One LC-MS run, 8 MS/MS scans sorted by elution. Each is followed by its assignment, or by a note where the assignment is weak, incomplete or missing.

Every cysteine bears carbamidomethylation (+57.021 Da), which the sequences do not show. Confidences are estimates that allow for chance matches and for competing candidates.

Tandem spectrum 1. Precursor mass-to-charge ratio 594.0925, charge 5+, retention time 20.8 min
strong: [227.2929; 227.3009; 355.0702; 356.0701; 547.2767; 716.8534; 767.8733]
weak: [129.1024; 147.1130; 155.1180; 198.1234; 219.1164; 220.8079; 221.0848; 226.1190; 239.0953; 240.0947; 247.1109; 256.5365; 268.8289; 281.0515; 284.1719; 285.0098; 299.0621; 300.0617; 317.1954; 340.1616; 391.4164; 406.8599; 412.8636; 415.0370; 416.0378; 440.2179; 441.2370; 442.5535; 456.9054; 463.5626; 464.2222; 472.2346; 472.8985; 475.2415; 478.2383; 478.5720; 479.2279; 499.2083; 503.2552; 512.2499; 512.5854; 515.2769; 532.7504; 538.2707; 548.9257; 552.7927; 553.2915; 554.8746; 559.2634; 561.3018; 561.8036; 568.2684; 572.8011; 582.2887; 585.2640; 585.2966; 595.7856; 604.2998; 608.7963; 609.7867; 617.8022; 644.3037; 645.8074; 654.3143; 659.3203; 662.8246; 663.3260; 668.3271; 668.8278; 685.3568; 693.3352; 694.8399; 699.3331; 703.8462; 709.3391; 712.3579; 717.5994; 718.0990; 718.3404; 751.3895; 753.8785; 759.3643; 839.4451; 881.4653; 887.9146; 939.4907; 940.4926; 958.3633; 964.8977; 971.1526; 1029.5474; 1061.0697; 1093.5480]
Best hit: VPGNFHVSTHSATAQPQNPDM[Oxidation]THVIHK, strong, 90%
Error: +0.3 ppm | Backbone bonds with an ion: 12 of 26 | Residues the ladder does not order: V1-V7, S8-S11, P16-Q17, P19-D20, M21-T22, H23-I25
Ion assignments: 129.1024 (y(1)-H2O+); 147.1130 (y(1)+); 284.1719 (y(2)+); 317.1954 (y(5)++); 340.1616 (PQN internal); 441.2370 (y(7)++); 478.2383 (y(12)+++); 478.5720 (y(12)+++ iso1); 512.2499 (b(15)+++); 512.5854 (b(15)+++ iso1); 515.2769 (y(9)-CH4SO++); 538.2707 (y(9)-H2O++); 547.2767 (y(9)++); 582.2887 (b(11)++); 595.7856 (y(10)-NH3++); 604.2998 (y(10)++); 608.7963 (b(12)-H2O++); 617.8022 (b(12)++); 659.3203 (b(13)-H2O++); 668.3271 (b(13)++); 668.8278 (b(13)++ iso1); 694.8399 (b(14)-H2O++); 703.8462 (b(14)++); 716.8534 (y(12)++); 751.3895 (b(7)+); 759.3643 (b(15)-NH3++); 767.8733 (b(15)++); 881.4653 (y(7)+); 1029.5474 (y(9)-CH4SO+); 1093.5480 (y(9)+)

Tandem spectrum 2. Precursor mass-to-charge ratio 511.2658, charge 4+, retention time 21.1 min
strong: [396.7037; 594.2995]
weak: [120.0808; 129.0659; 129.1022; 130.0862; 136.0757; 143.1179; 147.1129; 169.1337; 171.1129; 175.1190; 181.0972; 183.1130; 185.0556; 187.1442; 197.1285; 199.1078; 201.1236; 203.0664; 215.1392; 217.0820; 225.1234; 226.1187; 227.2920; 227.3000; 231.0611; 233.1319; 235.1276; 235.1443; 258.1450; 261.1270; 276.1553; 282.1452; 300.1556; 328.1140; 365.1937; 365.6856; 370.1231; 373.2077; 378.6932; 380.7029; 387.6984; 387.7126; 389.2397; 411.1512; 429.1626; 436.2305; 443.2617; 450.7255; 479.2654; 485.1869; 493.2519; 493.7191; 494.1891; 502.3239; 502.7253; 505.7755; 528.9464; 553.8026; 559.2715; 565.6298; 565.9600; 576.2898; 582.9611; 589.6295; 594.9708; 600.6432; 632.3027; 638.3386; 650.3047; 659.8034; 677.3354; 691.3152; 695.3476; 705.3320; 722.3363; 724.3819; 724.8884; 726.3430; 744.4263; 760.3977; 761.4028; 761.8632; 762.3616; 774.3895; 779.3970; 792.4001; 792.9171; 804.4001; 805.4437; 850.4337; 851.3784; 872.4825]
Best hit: EISQHNINPHQGNAILEK, strong, 90%
Error: -0.0 ppm | Backbone bonds with an ion: 11 of 17 | Residues the ladder does not order: S3-Q4, N6-N8, P9-H10, G12-A14
Ion assignments: 129.1022 (y(1)-H2O+); 130.0862 (y(1)-NH3+); 147.1129 (y(1)+); 215.1392 (a(2)+); 225.1234 (b(2)-H2O+); 258.1450 (y(2)-H2O+); 276.1553 (y(2)+); 389.2397 (y(3)+); 502.3239 (y(4)+); 528.9464 (y(14)+++); 553.8026 (y(10)++); 600.6432 (y(16)+++); 638.3386 (y(17)+++); 691.3152 (b(6)-H2O+); 724.3819 (y(13)++); 724.8884 (y(13)++ iso1); 726.3430 (b(13)-H2O++); 744.4263 (y(7)+); 761.8632 (b(14)-H2O++); 792.9171 (y(14)++); 804.4001 (b(7)-H2O+); 872.4825 (y(8)+)

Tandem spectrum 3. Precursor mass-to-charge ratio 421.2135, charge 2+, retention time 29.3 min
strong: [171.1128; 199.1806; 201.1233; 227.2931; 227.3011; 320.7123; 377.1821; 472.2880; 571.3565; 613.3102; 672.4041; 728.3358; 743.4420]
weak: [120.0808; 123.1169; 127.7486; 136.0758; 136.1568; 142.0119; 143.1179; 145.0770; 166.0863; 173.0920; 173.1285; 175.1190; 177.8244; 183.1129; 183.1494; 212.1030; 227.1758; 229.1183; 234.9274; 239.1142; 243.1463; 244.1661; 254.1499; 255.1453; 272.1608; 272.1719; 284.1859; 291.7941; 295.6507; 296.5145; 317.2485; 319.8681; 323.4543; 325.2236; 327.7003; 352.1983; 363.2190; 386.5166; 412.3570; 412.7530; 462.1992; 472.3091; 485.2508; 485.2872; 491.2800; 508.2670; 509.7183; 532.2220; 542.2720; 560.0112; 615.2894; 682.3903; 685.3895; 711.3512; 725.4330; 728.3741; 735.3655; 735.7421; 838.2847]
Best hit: LDAGFYR, strong, 90%
Error: -0.7 ppm | Backbone bonds with an ion: 5 of 6 | Residues the ladder does not order: F5-Y6
Ion assignments: 120.0808 (imm(F)); 136.0758 (imm(Y)); 175.1190 (y(1)+); 201.1233 (a(2)+); 229.1183 (b(2)+); 272.1608 (a(3)+); 485.2508 (y(3)+); 542.2720 (y(4)+); 613.3102 (y(5)+); 728.3358 (y(6)+)

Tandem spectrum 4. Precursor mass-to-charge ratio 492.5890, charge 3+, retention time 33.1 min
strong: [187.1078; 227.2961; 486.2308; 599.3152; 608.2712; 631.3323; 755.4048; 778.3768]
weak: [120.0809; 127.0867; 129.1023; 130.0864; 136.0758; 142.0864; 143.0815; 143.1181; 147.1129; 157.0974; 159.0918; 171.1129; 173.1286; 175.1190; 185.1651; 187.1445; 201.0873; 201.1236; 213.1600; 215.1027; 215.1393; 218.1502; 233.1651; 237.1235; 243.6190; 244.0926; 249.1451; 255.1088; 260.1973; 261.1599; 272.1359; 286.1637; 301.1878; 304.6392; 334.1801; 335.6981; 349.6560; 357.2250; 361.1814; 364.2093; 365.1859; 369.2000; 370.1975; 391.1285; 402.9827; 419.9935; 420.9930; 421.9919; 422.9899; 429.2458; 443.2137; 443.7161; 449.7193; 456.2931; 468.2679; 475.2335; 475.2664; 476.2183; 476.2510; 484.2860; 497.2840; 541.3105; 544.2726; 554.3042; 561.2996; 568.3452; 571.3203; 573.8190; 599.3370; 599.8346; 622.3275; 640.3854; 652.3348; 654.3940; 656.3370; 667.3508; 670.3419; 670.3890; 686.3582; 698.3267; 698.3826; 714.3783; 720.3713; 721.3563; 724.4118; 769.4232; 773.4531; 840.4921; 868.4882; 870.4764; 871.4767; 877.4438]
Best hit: DVDRIVGLDQM[Oxidation]AK, very strong, 99%
Error: +0.1 ppm | Backbone bonds with an ion: 10 of 12 | Residues the ladder does not order: D1-V2, D9-Q10
Ion assignments: 129.1023 (y(1)-H2O+); 130.0864 (y(1)-NH3+); 143.1181 (GL-CO internal); 147.1129 (y(1)+); 157.0974 (VG internal); 171.1129 (GL internal); 185.1651 (IV-CO internal); 187.1078 (a(2)+); 201.1236 (y(2)-NH3+); 213.1600 (IV internal); 215.1027 (b(2)+); 218.1502 (y(2)+); 243.6190 (b(4)++); 244.0926 (DQ internal); 272.1359 (DR internal); 301.1878 (y(3)-CH4SO+); 304.6392 (y(5)++); 361.1814 (y(6)++); 365.1859 (y(3)+); 369.2000 (b(7)-H2O++); 391.1285 (DQM[Oxidation] internal); 429.2458 (y(4)-CH4SO+); 475.2335 (y(4)-H2O+); 476.2183 (y(4)-NH3+); 484.2860 (VDRI internal); 486.2308 (b(4)+); 544.2726 (y(5)-CH4SO+); 571.3203 (a(5)+); 573.8190 (y(10)++); 599.3152 (b(5)+); 599.3370 (y(11)-CH4SO++); 599.8346 (y(11)-CH4SO++ iso1); 608.2712 (y(5)+); 622.3275 (y(11)-H2O++); 631.3323 (y(11)++); 670.3890 (a(6)+); 698.3826 (b(6)+); 714.3783 (y(7)-CH4SO+); 721.3563 (y(6)+); 755.4048 (b(7)+); 778.3768 (y(7)+); 840.4921 (a(8)+); 868.4882 (b(8)+); 877.4438 (y(8)+)

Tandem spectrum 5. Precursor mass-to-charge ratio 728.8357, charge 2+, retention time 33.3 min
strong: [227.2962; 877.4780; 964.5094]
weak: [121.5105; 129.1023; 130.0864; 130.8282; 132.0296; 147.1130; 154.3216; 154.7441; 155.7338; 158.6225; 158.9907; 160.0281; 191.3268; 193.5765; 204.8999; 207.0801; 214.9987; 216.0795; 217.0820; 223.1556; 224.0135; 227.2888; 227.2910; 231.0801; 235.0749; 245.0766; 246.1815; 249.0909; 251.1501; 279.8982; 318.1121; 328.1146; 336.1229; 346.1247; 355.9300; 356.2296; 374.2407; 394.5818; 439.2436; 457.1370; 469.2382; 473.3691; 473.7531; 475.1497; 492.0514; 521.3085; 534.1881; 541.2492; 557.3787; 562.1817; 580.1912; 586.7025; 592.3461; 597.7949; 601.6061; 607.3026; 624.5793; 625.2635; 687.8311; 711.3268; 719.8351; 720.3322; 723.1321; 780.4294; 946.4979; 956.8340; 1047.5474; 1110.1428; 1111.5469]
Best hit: DETM[Oxidation]SPSTAFQVK, very strong, 99%
Error: +1.2 ppm | Backbone bonds with an ion: 10 of 12 | Residues the ladder does not order: D1-E2, S7-T8
Ion assignments: 129.1023 (y(1)-H2O+); 130.0864 (y(1)-NH3+); 147.1130 (y(1)+); 207.0801 (M[Oxidation]S-CO internal); 217.0820 (a(2)+); 231.0801 (TM[Oxidation]-H2O internal); 235.0749 (M[Oxidation]S internal); 245.0766 (b(2)+); 246.1815 (y(2)+); 249.0909 (TM[Oxidation] internal); 318.1121 (TM[Oxidation]S-H2O internal); 328.1146 (b(3)-H2O+); 336.1229 (TM[Oxidation]S internal); 346.1247 (b(3)+); 356.2296 (y(3)-H2O+); 374.2407 (y(3)+); 439.2436 (y(8)++); 473.7531 (y(9)-H2O++); 475.1497 (b(4)-H2O+); 521.3085 (y(4)+); 562.1817 (b(5)-H2O+); 580.1912 (b(5)+); 592.3461 (y(5)+); 597.7949 (y(11)-H2O++); 719.8351 (prec-H2O++); 780.4294 (y(7)+); 877.4780 (y(8)+); 946.4979 (y(9)-H2O+); 964.5094 (y(9)+); 1047.5474 (y(10)-CH4SO+); 1111.5469 (y(10)+)

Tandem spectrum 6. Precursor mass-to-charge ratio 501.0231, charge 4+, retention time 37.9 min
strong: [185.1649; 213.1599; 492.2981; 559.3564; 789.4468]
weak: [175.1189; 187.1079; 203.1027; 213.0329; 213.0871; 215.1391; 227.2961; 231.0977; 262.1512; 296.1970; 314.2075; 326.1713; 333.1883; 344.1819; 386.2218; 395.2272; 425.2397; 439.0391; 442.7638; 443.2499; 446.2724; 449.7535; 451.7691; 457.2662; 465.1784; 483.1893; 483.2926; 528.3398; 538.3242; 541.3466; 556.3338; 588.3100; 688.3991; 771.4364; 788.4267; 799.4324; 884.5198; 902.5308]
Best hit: M[Oxidation]HLEEDRHLGILGPVIR, weak, 45%; or SGNVLEEAKTWLNIALSR, very weak, 15%
Another sequence also explains some of the peaks.
Ion assignments, assuming the first: 175.1189 (y(1)+); 541.3466 (y(5)+)
Likely co-fragmented peptide: VLTEIIASR, 2+, precursor 501.30. Ions: 213.1599 (b(2)+); 262.1512 (y(2)+); 314.2075 (b(3)+); 333.1883 (y(3)+); 443.2499 (b(4)+); 446.2724 (y(4)+); 556.3338 (b(5)+); 559.3564 (y(5)+); 688.3991 (y(6)+); 789.4468 (y(7)+); 902.5308 (y(8)+)

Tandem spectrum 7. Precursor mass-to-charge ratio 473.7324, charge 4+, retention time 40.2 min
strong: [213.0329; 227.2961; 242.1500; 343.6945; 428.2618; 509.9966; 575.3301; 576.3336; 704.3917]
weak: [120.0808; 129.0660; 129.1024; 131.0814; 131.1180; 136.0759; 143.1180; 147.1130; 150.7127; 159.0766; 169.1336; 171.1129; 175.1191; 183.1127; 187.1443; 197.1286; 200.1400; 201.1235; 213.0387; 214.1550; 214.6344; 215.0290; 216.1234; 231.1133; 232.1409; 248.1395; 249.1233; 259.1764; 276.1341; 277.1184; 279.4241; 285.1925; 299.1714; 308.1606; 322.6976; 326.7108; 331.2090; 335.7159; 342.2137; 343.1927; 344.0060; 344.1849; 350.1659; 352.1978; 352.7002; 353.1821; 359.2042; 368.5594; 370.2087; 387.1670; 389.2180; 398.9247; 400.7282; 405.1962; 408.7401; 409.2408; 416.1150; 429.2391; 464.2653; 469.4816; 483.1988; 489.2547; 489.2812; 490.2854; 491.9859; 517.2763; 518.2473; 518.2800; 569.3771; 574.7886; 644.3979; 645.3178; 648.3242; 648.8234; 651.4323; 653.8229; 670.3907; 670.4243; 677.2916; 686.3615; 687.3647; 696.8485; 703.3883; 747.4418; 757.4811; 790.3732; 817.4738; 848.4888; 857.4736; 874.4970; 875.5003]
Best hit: QFHSPFIFREEDPSR, strong, 90%
Error: -0.4 ppm | Backbone bonds with an ion: 7 of 14 | Residues the ladder does not order: Q1-F2, H3-S4, F8-D12, P13-S14
Ion assignments: 120.0808 (imm(F)); 175.1191 (y(1)+); 248.1395 (a(2)+); 276.1341 (b(2)+); 359.2042 (y(3)+); 483.1988 (b(4)-NH3+); 518.2473 (y(8)++); 574.7886 (y(9)++); 648.3242 (y(10)++); 648.8234 (y(10)++ iso1); 696.8485 (y(11)++)

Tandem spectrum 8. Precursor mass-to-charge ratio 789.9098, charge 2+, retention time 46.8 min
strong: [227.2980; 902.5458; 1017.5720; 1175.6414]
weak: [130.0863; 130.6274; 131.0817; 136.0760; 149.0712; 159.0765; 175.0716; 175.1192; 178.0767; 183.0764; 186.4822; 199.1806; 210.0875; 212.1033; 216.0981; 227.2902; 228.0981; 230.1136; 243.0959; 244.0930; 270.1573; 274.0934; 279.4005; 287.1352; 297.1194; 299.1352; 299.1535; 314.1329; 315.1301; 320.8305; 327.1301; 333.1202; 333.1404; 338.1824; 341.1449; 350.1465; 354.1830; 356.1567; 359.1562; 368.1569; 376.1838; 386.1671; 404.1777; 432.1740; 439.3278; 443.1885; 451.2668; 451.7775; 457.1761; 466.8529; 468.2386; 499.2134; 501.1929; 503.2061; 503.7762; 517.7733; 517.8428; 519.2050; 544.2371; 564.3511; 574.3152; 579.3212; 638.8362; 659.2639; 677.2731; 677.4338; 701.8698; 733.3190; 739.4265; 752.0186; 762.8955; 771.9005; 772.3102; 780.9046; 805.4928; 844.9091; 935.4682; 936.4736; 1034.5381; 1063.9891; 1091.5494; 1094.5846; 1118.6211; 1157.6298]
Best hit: ASSSAGTDPQLLLYR, very strong, 99%
Error: +0.1 ppm | Backbone bonds with an ion: 12 of 14 | Residues the ladder does not order: A1-S2
Ion assignments: 131.0817 (a(2)+); 136.0760 (imm(Y)); 159.0765 (b(2)+); 175.0716 (SS internal); 175.1192 (y(1)+); 212.1033 (AGT-H2O internal); 216.0981 (SAG internal); 228.0981 (b(3)-H2O+); 230.1136 (AGT internal); 314.1329 (TDP internal); 315.1301 (b(4)-H2O+); 333.1404 (b(4)+); 338.1824 (y(2)+); 341.1449 (DPQ internal); 376.1838 (a(5)+); 386.1671 (b(5)-H2O+); 404.1777 (b(5)+); 443.1885 (b(6)-H2O+); 451.2668 (y(3)+); 451.7775 (y(7)++); 544.2371 (b(7)-H2O+); 564.3511 (y(4)+); 579.3212 (y(10)-H2O++); 659.2639 (b(8)-H2O+); 677.2731 (b(8)+); 677.4338 (y(5)+); 701.8698 (y(13)-H2O++); 780.9046 (prec-H2O++); 805.4928 (y(6)+); 902.5458 (y(7)+); 1017.5720 (y(8)+); 1118.6211 (y(9)+); 1157.6298 (y(10)-H2O+); 1175.6414 (y(10)+)

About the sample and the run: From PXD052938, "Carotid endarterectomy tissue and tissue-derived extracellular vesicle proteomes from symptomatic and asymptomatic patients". The sample was prepared from Homo sapiens. Tissue was pulverised and extracted in RIPA buffer. EVs were isolated by collagenase digestion, size exclusion chromatography and density gradient ultracentrifugation. Digestion used the PreOmics iST kit (Lys-C/trypsin). Label-free LC-MS/MS was run on an Orbitrap Exploris 480. Protease for the digest: trypsin. Run on Orbitrap Exploris 480, fragmented with HCD.